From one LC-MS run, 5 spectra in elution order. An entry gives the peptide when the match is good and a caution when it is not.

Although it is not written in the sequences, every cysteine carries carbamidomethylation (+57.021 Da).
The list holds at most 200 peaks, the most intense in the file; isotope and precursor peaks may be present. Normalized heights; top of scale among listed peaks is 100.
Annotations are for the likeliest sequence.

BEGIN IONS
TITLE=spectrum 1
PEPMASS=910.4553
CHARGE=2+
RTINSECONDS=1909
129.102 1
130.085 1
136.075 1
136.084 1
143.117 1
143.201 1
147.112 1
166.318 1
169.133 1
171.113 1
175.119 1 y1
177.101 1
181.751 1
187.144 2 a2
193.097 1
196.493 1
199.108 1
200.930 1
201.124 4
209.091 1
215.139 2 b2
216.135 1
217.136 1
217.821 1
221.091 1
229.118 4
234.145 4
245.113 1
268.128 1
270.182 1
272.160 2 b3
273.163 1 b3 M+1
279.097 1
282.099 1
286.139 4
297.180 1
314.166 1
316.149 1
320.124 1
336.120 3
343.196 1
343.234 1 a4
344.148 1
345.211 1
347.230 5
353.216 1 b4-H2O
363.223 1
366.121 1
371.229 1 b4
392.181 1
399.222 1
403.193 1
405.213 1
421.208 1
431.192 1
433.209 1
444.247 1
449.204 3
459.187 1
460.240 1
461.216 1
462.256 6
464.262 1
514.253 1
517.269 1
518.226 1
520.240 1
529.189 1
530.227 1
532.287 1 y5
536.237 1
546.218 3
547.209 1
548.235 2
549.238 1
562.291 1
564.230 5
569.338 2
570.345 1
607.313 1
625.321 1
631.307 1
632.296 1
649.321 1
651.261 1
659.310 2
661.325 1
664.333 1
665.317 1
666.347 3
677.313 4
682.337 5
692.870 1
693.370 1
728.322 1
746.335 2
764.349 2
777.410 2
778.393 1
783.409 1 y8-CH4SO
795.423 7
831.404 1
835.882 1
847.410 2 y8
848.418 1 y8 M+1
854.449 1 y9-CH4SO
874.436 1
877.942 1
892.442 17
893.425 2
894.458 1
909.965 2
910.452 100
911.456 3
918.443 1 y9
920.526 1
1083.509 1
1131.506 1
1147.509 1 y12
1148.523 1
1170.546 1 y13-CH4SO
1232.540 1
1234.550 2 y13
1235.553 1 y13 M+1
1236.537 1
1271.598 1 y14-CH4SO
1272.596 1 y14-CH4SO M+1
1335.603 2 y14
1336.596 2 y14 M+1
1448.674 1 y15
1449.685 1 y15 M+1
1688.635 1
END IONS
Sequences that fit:
1) TIGVLTSGGDAPAM(ox)NAATR via the M+1 peak (85%)

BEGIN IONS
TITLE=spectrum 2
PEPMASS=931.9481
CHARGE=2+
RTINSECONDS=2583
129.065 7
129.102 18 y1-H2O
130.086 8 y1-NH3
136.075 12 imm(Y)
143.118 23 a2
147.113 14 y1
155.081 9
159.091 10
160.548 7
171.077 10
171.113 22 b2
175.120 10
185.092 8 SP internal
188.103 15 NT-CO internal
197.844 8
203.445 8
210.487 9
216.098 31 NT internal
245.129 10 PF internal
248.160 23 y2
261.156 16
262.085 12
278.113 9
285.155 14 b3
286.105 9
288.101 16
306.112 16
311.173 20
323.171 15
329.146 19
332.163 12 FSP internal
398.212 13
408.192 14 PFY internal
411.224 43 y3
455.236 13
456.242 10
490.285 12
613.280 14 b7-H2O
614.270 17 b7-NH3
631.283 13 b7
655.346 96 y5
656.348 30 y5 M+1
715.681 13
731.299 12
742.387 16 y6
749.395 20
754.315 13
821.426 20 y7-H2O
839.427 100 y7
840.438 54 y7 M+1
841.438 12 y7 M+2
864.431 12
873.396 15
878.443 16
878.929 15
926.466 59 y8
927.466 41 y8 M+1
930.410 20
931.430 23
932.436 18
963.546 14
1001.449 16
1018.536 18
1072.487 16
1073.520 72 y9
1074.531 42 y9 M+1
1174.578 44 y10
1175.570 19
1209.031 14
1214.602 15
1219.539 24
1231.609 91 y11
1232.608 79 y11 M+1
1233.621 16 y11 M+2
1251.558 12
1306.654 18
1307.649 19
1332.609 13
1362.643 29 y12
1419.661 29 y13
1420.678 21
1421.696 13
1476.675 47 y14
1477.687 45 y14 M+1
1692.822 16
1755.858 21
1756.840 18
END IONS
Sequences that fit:
1) GLNTGGMGTFSPSPFYTK via the M+1 peak (99%)

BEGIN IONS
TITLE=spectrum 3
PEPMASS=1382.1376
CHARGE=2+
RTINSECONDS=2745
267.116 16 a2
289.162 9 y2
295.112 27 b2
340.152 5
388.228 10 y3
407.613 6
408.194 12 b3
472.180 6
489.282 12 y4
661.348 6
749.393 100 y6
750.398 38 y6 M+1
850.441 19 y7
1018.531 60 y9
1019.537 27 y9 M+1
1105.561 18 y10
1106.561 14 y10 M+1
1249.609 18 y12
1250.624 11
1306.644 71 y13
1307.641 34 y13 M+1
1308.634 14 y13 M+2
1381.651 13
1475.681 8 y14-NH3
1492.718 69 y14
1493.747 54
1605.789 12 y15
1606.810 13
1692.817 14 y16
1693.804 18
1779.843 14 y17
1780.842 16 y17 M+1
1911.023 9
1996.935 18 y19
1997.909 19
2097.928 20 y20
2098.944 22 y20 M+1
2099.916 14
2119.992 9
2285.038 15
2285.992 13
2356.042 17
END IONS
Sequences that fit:
1) MYIAN(deam)ATGCSSIWGGSSPATPYTVNR via the M+1 peak (75%)
2) MYIANATGCSSIWGGSSPATPYTVNR via the M+2 peak (10%)

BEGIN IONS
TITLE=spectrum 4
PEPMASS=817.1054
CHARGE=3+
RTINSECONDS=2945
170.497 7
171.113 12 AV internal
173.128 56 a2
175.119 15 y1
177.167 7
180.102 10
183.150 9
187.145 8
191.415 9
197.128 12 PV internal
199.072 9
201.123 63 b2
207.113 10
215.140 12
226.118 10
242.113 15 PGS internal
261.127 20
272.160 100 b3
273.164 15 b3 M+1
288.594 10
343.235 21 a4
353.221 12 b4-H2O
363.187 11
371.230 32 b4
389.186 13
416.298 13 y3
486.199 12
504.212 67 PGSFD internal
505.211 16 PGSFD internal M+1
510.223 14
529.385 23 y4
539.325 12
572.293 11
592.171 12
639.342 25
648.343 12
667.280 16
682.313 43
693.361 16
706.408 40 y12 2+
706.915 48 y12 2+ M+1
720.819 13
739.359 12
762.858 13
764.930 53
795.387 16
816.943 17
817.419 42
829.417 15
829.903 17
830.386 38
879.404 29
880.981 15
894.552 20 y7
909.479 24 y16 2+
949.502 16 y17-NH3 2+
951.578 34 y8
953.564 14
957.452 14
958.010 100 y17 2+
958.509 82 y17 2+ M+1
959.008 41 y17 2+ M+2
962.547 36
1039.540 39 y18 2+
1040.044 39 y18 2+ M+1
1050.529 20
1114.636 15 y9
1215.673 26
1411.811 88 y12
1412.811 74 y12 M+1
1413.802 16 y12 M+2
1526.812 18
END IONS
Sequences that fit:
1) SIAVYPGSFDPVTYGHLDIIKR via the M+1 peak (99%)

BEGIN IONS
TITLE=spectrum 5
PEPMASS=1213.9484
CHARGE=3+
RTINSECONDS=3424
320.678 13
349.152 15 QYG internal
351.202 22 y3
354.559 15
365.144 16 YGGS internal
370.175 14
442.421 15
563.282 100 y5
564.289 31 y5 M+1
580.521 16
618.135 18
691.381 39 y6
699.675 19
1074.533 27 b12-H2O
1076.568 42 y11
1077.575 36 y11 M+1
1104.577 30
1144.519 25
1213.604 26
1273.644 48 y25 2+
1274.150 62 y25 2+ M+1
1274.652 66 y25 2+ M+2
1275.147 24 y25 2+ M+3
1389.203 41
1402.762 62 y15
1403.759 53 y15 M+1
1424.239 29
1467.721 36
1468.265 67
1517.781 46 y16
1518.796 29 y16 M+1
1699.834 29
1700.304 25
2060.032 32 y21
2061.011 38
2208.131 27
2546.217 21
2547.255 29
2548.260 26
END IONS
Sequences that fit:
1) IQYGGSVSAASAPELFAQDDIDGGLVGGASLKPDFGK via the M+2 peak (60%)

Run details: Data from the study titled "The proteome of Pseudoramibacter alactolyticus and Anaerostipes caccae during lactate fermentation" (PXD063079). The study's record names Anaerostipes caccae and Pseudoramibacter alactolyticus. Experimental condition: material: cells; time: mid-exponential phase. Digestion enzyme: trypsin. The spectra come from Q Exactive, and fragmentation was by HCD.